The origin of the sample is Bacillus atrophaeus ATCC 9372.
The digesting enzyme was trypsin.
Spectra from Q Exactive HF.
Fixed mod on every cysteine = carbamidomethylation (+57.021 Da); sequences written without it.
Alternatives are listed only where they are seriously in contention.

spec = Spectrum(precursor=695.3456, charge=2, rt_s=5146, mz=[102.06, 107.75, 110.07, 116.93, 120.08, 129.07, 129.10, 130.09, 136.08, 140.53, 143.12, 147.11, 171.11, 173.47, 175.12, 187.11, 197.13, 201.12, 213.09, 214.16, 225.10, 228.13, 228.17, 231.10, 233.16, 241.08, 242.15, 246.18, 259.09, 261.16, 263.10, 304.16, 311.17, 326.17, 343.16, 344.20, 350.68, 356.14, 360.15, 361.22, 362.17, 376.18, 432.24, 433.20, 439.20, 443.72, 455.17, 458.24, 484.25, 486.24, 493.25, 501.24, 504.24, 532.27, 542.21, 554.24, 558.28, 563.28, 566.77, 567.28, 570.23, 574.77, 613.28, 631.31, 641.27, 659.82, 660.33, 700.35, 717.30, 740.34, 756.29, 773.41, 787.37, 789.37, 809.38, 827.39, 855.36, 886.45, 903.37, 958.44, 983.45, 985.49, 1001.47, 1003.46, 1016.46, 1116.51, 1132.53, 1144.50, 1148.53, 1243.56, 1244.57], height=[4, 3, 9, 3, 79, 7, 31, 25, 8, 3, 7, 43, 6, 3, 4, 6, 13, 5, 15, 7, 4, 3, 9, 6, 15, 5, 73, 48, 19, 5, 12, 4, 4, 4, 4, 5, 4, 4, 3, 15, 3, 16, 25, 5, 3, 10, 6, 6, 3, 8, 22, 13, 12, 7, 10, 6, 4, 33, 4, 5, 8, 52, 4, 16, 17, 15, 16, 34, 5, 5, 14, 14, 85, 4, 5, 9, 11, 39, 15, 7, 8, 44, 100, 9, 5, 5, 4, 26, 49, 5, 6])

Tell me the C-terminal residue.
Lysine, i.e. K.

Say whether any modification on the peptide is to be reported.
No, there is none to report.

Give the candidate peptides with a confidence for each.
AGLFDVSHMGEVK
Confidence: 99%

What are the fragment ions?
* 102.06 = Imm-E
* 110.07 = Imm-H
* 120.08 = Imm-F
* 129.07 = b2+
* 129.10 = y1-H2O+
* 130.09 = y1-NH3+
* 143.12 = int(GL-CO)
* 147.11 = y1+
* 171.11 = int(GL)
* 187.11 = int(VS)
* 214.16 = a3+
* 225.10 = int(SH)
* 228.17 = y2-H2O+
* 233.16 = int(LF-CO)
* 242.15 = b3+
* 246.18 = y2+
* 261.16 = int(LF)
* 263.10 = int(FD)
* 350.68 = y6++
* 356.14 = int(SHM)
* 362.17 = int(FDV)
* 376.18 = int(LFD)
* 432.24 = y4+
* 443.72 = y8++
* 455.17 = int(HMGE)
* 486.24 = b5-H2O+
* 501.24 = y9++
* 504.24 = b5+
* 563.28 = y5+
* 574.77 = y10++
* 631.31 = y11++
* 700.35 = y6+
* 787.37 = y7+
* 809.38 = b8-H2O+
* 886.45 = y8+
* 958.44 = b9+
* 983.45 = y9-H2O+
* 1001.47 = y9+
* 1116.51 = a11+
* 1144.50 = b11+
* 1148.53 = y10+